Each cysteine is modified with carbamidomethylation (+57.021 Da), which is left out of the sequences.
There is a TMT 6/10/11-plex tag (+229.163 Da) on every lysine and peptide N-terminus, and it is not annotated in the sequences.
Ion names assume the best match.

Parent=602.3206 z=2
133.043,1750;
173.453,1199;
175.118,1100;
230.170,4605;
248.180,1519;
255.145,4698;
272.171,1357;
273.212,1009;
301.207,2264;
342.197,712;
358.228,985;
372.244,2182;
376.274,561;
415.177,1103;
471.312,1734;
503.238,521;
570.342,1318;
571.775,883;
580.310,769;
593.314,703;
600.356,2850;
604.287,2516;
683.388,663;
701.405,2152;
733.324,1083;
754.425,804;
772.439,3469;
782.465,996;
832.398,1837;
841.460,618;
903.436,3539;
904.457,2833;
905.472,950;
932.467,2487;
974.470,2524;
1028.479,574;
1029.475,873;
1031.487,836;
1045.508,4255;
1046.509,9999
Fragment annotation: 175.12 y1 +R; 272.17 y2 +P; 503.24 y4 +AC; 604.29 y5 +T; 733.32 y6 +E; 832.40 y7 +V; 903.44 y8 +A; 301.21 b1 +A; 372.24 b2 +A; 471.31 b3 +V; 600.36 b4 +E; 701.41 b5 +T; 772.44 b6 +A; 932.47 b7 +C; 255.15 y2-NH3; 415.18 y3-NH3; 683.39 b5-H2O; 754.43 b6-H2O; 273.21 a1; 593.31 parent-H2O++; 133.04 Imm-C(cam); 230.17 tag ion
Possible peptides:
#1 AAVETACPR: confident, 99%
Modifications: only the fixed ones
Elemental formula: C47[13C]4H87N14[15N]O16S
Error: -1.2 ppm
Explained intensity: 58%
Residues the ladder does not order: none

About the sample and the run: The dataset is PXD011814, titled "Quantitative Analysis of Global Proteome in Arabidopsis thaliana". Taxonomy: Arabidopsis thaliana. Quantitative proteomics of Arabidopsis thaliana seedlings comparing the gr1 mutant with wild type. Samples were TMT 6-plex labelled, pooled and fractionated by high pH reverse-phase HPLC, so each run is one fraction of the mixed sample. Sample details: material: seedling. The sample was digested using trypsin. Fragment spectra were generated by HCD and measured on Q Exactive.